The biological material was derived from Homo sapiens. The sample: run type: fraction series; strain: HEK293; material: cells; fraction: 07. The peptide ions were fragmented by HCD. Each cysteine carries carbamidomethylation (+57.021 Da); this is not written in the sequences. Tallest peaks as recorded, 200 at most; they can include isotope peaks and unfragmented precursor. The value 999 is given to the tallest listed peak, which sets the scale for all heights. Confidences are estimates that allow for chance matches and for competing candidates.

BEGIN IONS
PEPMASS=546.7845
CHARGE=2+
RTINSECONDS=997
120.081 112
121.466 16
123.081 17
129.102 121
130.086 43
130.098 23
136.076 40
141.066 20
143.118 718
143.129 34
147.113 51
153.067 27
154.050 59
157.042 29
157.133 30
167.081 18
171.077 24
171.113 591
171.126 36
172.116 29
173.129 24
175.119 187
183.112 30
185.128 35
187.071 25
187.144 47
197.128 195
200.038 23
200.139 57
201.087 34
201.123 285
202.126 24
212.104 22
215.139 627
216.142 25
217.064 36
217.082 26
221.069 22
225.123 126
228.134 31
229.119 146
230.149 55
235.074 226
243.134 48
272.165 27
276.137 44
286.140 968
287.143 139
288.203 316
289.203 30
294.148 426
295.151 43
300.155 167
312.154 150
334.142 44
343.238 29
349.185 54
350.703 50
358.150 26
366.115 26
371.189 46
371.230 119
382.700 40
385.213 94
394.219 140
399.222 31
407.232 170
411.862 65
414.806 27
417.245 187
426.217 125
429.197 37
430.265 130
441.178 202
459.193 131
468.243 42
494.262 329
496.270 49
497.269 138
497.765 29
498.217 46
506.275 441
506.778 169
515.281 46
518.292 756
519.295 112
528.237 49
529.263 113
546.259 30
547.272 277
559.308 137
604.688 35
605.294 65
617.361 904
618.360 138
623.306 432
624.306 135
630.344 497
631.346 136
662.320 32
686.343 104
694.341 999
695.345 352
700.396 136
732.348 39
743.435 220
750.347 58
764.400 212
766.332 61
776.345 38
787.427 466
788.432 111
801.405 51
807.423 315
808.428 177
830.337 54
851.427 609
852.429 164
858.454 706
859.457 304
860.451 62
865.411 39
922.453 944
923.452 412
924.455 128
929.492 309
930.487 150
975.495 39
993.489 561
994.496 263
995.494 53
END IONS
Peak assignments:
y1-H2O 129.102
y1-NH3 130.086
a2 143.118
y1 147.113
b2 171.113
b2 isotope 172.116
y2-CH4SO 230.149
y2-H2O 276.137
b3 286.140
b3 isotope 287.143
y2 294.148
y2 isotope 295.151
ADL internal 300.155
y5^2+ 312.154
ADLA internal 371.189
a4 371.230
b4 399.222
y3 407.232
DLAE internal 429.197
y4-CH4SO 430.265
y4 494.262
y5-CH4SO 559.308
y5-H2O 605.294
y5 623.306
y5 isotope 624.306
y6-CH4SO 630.344
y6-CH4SO isotope 631.346
b7 686.343
y6 694.341
y6 isotope 695.345
y7 807.423
y7 isotope 808.428
y8-CH4SO 858.454
y8-CH4SO isotope 859.457
y8 922.453
y8 isotope 923.452
y8 2nd isotope 924.455
y9-CH4SO 929.492
y9-CH4SO isotope 930.487
y9 993.489
y9 isotope 994.496
y9 2nd isotope 995.494
First choice: VADLAESIM(+15.99)K (99%)
Modifications: oxidation on M9
Monoisotopic mass: 1091.5533 Da
Cleavages seen: 9 of 9
Protein: L-lactate dehydrogenase A chain (LDHA, P00338)
Protein positions: 256-265
Protein's organism: Homo sapiens
Residues the ladder does not order: none